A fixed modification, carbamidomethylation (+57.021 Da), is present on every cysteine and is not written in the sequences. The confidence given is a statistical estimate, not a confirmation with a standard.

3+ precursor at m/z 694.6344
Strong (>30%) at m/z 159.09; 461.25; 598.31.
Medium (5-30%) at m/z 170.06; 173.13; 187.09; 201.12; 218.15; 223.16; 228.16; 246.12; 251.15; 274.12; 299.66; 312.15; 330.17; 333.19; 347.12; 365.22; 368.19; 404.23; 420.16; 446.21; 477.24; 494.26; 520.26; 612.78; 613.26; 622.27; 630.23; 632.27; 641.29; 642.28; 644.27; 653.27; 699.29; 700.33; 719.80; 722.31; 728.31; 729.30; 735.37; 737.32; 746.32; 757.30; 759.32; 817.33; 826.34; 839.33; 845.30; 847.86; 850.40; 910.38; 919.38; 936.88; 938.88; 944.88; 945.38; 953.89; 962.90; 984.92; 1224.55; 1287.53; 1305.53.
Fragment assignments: nothing assigned
Proposed peptide: unknown
Neutral mass: 2080.881 Da

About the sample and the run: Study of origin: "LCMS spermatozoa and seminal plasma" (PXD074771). Organism(s): Equus caballus. Protease: trypsin. Instrument and fragmentation method: Q Exactive HF, HCD.